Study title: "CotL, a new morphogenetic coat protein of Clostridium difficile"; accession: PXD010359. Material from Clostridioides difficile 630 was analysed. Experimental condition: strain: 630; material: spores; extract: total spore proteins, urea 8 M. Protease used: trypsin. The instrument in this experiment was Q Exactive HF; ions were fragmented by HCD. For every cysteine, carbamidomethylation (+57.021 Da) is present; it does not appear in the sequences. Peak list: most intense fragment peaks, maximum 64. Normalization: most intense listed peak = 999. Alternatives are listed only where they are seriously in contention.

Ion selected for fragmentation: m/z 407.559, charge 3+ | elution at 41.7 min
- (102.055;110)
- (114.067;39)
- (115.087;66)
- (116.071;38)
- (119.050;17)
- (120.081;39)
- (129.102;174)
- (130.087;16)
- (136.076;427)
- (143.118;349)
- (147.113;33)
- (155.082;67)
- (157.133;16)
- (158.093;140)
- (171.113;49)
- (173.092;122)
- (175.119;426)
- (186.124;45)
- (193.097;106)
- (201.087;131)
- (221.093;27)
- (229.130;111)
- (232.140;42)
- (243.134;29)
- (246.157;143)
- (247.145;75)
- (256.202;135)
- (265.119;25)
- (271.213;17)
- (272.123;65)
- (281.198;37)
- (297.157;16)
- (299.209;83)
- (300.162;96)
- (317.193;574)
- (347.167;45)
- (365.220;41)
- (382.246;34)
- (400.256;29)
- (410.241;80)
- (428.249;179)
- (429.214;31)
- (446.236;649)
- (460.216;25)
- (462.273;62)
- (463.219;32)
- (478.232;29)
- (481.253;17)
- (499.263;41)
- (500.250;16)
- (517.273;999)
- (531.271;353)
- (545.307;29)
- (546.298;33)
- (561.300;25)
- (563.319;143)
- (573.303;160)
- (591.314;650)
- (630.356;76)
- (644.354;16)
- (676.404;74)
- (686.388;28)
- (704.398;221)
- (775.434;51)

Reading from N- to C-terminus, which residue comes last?
R, arginine.

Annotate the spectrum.
imm(E) = 102.055 | imm(Y) = 136.076 | internal-GI-CO = 143.118 | y1-NH3 = 158.093 | internal-GI = 171.113 | internal-AE-CO = 173.092 | y1 = 175.119 | b2 = 186.124 | internal-AE = 201.087 | y2-NH3 = 229.130 | internal-IE = 243.134 | y2 = 246.157 | a3 = 271.213 | internal-AEA = 272.123 | b3-H2O = 281.198 | b3 = 299.209 | y3 = 317.193 | a4 = 400.256 | b4-H2O = 410.241 | b4 = 428.249 | y4-NH3 = 429.214 | y4 = 446.236 | internal-GIEY = 463.219 | y5-H2O = 499.263 | y5-NH3 = 500.250 | y5 = 517.273 | a5 = 563.319 | b5-H2O = 573.303 | b5 = 591.314 | y6 = 630.356 | a6 = 676.404 | b6-H2O = 686.388 | b6 = 704.398 | b7 = 775.434

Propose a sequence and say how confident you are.
KGIEYLAEAAR
Conf.: 0.99

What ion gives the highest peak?
m/z 517.273 corresponds to y5, i.e. the last 5 residues (AEAAR), charge 1+.

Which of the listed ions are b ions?
b2, b3, b4, b5, b6 and b7.

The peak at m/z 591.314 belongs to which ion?
That's b5 at m/z 591.314, in other words the first 5 residues (KGIEY), charge 1+.